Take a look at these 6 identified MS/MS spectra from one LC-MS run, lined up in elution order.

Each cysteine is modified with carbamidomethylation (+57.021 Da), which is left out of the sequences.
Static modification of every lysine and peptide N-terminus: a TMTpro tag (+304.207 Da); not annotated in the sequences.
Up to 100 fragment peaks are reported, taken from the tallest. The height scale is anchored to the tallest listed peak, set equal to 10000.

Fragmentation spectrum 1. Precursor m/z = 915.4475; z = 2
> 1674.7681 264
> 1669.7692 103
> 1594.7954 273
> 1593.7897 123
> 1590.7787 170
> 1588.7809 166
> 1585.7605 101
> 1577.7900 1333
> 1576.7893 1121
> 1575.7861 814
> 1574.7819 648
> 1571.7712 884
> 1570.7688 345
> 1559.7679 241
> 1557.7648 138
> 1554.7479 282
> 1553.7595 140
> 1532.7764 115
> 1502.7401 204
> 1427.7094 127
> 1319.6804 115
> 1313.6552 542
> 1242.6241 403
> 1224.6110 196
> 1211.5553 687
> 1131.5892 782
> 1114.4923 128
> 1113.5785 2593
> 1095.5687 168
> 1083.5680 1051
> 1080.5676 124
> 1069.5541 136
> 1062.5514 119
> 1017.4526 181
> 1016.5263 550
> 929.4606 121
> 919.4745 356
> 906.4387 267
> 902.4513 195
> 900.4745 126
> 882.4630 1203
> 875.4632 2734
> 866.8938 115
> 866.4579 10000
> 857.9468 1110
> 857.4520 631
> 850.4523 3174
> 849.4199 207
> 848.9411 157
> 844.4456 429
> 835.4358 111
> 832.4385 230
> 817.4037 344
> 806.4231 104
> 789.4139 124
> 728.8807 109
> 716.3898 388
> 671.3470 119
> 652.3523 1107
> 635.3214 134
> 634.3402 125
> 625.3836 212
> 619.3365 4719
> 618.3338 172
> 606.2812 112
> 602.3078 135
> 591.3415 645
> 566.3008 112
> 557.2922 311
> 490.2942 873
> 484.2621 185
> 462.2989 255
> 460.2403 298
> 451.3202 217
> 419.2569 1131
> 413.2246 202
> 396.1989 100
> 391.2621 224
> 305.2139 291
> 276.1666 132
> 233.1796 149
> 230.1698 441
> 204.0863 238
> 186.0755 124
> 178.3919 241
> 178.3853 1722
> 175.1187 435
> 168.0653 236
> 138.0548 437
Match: NAEPPS[+79.9663]PTPAAHTR
Estimated probability: 0.90
Close rivals: NAEPPSPT[+79.9663]PAAHTR (0.10)
Peaks accounted for under the best match: 175.1187: y1 +R, 276.1666: y2 +T, 413.2246: y3 +H, 484.2621: y4 +A, 652.3523: y6 +PA, 850.4523: y8 +PT, 1017.4526: y9 +S[+79.9663], 1211.5553: y11 +PP, 606.2812: y11 2+, 419.2569: b1 +N, 490.2942: b2 +A, 619.3365: b3 +E, 716.3898: b4 +P, 396.1989: y3-NH3, 634.3402: y6-H2O, 635.3214: y6-NH3, 832.4385: y8-H2O, 919.4745: y9-H3PO4, 460.2403: y9-H3PO4 2+, 1016.5263: y10-H3PO4, 1113.5785: y11-H3PO4, 557.2922: y11-H3PO4 2+, 1242.6241: y12-H3PO4, 1313.6552: y13-H3PO4, 602.3078: b3-NH3, 882.4630: b6-H3PO4, 1080.5676: b8-H3PO4, 1319.6804: b11-H3PO4, 728.8807: b12-H3PO4 2+, 391.2621: a1, 462.2989: a2, 591.3415: a3, 866.4579: p-H3PO4 2+, 906.4387: p-H2O 2+, 305.2139: intact tag

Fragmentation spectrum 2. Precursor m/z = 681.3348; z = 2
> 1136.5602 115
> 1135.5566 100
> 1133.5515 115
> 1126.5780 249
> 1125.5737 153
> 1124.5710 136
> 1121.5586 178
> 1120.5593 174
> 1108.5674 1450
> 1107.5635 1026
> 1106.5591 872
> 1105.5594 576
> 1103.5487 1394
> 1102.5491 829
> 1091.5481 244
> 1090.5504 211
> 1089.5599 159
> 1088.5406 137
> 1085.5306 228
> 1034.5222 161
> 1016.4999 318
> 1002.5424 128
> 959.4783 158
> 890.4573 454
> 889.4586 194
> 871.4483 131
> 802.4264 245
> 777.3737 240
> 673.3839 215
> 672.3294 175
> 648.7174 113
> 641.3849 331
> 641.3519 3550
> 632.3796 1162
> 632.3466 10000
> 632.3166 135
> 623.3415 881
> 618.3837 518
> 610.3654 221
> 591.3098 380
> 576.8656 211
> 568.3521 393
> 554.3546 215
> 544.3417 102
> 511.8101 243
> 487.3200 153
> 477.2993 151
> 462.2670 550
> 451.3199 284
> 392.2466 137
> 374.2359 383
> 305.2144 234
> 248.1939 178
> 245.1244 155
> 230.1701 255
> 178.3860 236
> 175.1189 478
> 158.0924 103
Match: S[+79.9663]LGEESLSR
Estimated probability: 0.99
Close rivals: nothing close
Peaks accounted for: 175.1189: y1 +R, 462.2670: y4 +SLS, 591.3098: y5 +E, 777.3737: y7 +GE, 890.4573: y8 +L, 158.0924: y1-NH3, 245.1244: y2-NH3, 487.3200: b2-H3PO4, 544.3417: b3-H3PO4, 673.3839: b4-H3PO4, 802.4264: b5-H3PO4, 889.4586: b6-H3PO4, 1002.5424: b7-H3PO4, 632.3466: p-H3PO4 2+, 672.3294: p-H2O 2+, 305.2144: intact tag

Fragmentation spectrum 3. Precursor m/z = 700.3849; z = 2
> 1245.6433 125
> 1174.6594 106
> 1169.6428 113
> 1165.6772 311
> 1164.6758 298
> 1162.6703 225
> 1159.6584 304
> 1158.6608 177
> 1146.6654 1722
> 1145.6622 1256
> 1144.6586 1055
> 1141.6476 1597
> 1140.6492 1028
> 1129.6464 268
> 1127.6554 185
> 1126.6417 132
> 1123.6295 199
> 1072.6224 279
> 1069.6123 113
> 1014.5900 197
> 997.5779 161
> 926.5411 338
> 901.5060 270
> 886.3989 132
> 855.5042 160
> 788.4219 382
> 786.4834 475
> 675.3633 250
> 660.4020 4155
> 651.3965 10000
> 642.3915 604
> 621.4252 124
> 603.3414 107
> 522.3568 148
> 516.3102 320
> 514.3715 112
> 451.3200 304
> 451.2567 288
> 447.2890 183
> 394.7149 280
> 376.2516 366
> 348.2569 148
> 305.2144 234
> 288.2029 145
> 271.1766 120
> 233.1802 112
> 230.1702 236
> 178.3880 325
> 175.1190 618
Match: AAS[+79.9663]SANLLLR
Estimated probability: 0.98
Close rivals: nothing close
Peaks accounted for: 175.1190: y1 +R, 288.2029: y2 +L, 514.3715: y4 +LL, 786.4834: y7 +SAN, 376.2516: b1 +A, 447.2890: b2 +A, 886.3989: b6, 271.1766: y2-NH3, 855.5042: y8-H3PO4, 926.5411: y9-H3PO4, 516.3102: b3-H3PO4, 603.3414: b4-H3PO4, 788.4219: b6-H3PO4, 901.5060: b7-H3PO4, 1014.5900: b8-H3PO4, 348.2569: a1, 651.3965: p-H3PO4 2+, 305.2144: intact tag

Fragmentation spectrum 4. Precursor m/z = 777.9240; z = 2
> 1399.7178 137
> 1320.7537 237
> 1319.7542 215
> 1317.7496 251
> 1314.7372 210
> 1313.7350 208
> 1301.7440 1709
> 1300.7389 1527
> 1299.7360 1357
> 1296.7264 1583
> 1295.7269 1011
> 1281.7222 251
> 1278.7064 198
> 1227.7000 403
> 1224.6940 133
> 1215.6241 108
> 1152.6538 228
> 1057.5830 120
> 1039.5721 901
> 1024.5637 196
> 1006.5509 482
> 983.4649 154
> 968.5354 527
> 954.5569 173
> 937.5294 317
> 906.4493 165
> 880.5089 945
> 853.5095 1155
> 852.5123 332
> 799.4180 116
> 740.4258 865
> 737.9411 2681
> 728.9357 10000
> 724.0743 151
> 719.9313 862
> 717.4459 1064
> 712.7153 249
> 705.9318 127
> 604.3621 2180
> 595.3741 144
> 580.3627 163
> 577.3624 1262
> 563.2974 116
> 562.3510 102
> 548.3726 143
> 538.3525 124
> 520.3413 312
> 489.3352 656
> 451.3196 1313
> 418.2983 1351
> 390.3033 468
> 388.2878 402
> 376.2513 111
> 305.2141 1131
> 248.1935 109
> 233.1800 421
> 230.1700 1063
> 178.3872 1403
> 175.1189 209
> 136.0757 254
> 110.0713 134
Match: LADLYGS[+79.9663]K
Estimated probability: 0.99
Close rivals: nothing close
Peaks accounted for: 451.3196: y1 +K, 418.2983: b1 +L, 489.3352: b2 +A, 604.3621: b3 +D, 717.4459: b4 +L, 880.5089: b5 +Y, 937.5294: b6 +G, 520.3413: y2-H3PO4, 577.3624: y3-H3PO4, 740.4258: y4-H3PO4, 853.5095: y5-H3PO4, 968.5354: y6-H3PO4, 1039.5721: y7-H3PO4, 1006.5509: b7-H3PO4, 390.3033: a1, 852.5123: a5, 728.9357: p-H3PO4 2+, 136.0757: imm. Y, 305.2141: intact tag

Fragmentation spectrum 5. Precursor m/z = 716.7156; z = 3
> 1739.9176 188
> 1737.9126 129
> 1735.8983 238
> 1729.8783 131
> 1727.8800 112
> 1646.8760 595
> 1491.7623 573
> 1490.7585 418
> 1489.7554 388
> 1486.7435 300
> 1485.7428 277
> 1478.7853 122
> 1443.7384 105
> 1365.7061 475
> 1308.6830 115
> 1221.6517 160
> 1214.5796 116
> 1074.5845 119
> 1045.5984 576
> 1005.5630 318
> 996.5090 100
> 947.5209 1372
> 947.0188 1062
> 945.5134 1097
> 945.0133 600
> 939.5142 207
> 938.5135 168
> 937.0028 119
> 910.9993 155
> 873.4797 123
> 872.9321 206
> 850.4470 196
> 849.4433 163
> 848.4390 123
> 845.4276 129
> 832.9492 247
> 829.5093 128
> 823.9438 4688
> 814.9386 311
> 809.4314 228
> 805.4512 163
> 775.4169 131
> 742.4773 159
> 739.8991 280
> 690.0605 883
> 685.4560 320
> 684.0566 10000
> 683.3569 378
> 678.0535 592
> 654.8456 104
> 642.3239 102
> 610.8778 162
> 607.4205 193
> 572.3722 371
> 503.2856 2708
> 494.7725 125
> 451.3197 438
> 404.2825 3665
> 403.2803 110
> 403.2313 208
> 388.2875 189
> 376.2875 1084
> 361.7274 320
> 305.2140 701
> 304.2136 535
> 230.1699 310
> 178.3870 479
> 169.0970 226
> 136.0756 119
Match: VPAIGSFS[+79.9663]PGEDRK
Estimated probability: 0.98
Close rivals: nothing close
Peaks accounted for: 451.3197: y1 +K, 607.4205: y2 +R, 304.2136: y2 2+, 361.7274: y3 2+ +D, 1005.5630: y6 +PGE, 503.2856: y6 2+, 872.9321: y13 2+, 404.2825: b1 +V, 572.3722: b3 +PA, 685.4560: b4 +I, 742.4773: b5 +G, 829.5093: b6 +S, 494.7725: y6-NH3 2+, 1074.5845: y7-H3PO4, 1221.6517: y8-H3PO4, 1308.6830: y9-H3PO4, 654.8456: y9-H3PO4 2+, 1365.7061: y10-H3PO4, 683.3569: y10-H3PO4 2+, 1478.7853: y11-H3PO4, 739.8991: y11-H3PO4 2+, 775.4169: y12-H3PO4 2+, 1646.8760: y13-H3PO4, 823.9438: y13-H3PO4 2+, 1045.5984: b8-H3PO4, 1443.7384: b12-H3PO4, 376.2875: a1, 684.0566: p-H3PO4 3+, 169.0970: int. PA, 305.2140: intact tag

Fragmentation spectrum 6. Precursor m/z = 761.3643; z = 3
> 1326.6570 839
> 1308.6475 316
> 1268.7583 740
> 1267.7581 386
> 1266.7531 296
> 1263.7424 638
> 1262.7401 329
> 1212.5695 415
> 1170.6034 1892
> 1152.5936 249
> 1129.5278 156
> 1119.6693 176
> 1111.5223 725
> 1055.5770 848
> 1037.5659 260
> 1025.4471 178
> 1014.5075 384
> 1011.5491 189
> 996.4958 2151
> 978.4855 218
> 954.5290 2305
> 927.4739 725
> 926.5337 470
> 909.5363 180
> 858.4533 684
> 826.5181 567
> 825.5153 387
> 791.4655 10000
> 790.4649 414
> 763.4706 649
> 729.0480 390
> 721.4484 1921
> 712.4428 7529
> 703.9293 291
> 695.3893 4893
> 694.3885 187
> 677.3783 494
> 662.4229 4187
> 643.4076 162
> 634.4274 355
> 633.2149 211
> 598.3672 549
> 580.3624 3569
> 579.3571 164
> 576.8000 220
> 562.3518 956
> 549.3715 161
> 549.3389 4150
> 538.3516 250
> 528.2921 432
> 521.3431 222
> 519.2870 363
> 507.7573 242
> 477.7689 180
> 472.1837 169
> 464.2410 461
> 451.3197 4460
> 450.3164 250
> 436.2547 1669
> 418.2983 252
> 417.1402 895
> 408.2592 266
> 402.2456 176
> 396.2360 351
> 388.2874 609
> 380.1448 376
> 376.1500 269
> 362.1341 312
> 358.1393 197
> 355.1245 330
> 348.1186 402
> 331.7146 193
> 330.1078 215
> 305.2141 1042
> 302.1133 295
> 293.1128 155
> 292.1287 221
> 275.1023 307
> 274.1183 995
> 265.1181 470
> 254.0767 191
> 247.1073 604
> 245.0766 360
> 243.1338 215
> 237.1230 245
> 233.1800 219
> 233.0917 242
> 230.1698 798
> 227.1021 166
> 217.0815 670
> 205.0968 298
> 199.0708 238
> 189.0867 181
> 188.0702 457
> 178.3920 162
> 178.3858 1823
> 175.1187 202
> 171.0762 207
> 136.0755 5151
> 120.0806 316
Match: MLLEYTDSS[+79.9663]YDEK
Estimated probability: 0.95
Close rivals: nothing close
Peaks accounted for: 451.3197: y1 +K, 580.3624: y2 +E, 695.3893: y3 +D, 858.4533: y4 +Y, 1025.4471: y5 +S[+79.9663], 436.2547: b1 +M, 549.3389: b2 +L, 662.4229: b3 +L, 791.4655: b4 +E, 954.5290: b5 +Y, 1055.5770: b6 +T, 1170.6034: b7 +D, 562.3518: y2-H2O, 677.3783: y3-H2O, 927.4739: y5-H3PO4, 464.2410: y5-H3PO4 2+, 1014.5075: y6-H3PO4, 507.7573: y6-H3PO4 2+, 1129.5278: y7-H3PO4, 1037.5659: b6-H2O, 1152.5936: b7-H2O, 1326.6570: b9-H3PO4, 408.2592: a1, 521.3431: a2, 634.4274: a3, 763.4706: a4, 926.5337: a5, 189.0867: int. TD-CO, 199.0708: int. TD-H2O, 217.0815: int. TD, 237.1230: int. YT-CO, 243.1338: int. LE, 245.0766: int. DE, 247.1073: int. YT-H2O, 265.1181: int. YT, 275.1023: int. EY-H2O, 293.1128: int. EY, 362.1341: int. YTD-H2O, 380.1448: int. YTD, 519.2870: int. LLEY, 136.0755: imm. Y, 305.2141: intact tag

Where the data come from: The origin of the sample is Mus musculus. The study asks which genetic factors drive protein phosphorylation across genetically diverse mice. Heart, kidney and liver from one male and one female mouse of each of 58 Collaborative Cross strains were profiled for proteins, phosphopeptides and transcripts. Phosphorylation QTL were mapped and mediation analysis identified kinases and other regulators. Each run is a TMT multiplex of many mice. Conditions of this sample: strain: Collaborative Cross strains (mixed in multiplex); material: kidney; treatment: fasted 6 hours; extract: Fe-NTA phosphopeptide enrichment; multiplexed samples: male and female mice of 58 Collaborative Cross strains plus pooled reference. Enzyme: trypsin. The fragmentation method was HCD.